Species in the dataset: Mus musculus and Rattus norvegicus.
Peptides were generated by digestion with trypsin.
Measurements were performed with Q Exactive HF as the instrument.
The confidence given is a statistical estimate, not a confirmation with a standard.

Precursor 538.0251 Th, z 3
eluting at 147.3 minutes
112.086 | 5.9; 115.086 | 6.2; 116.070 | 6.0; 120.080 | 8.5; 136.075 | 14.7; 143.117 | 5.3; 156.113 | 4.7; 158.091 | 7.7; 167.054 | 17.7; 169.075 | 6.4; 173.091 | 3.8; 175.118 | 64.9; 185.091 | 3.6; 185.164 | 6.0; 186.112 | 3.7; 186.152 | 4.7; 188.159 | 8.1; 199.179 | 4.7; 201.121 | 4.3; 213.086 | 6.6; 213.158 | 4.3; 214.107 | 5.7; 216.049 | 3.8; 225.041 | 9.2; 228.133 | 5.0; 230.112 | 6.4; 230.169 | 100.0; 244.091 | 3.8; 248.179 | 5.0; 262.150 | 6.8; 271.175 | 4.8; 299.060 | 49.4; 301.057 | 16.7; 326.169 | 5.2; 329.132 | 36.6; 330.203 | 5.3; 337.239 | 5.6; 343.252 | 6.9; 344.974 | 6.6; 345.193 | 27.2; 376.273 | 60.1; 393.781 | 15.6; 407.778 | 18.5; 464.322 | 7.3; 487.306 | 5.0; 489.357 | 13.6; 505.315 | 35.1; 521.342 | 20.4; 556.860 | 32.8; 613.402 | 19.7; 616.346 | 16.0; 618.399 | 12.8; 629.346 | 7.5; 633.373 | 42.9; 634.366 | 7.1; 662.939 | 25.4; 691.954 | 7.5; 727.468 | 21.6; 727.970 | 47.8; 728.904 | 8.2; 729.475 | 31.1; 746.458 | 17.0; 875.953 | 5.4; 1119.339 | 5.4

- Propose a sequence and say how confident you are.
  1. (tmt)-GK(tmt)GLLNAIVIR (0.98)

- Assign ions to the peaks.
  immonium R-NH3 112.086; y1-NH3 158.091; y1 175.118; whole tag 230.169; y2-NH3 271.175; b4^2 407.778; b5^2 464.322; b6^2 521.342; b7^2 556.860; b8^2 613.402; b9^2 662.939

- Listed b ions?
  b4, b5, b6, b7, b8 and b9.

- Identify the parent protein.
  Ornithine aminotransferase, mitochondrial (Oat, P29758, Mus musculus), residues 373 to 383; the same sequence is also encoded elsewhere (other genes: 1).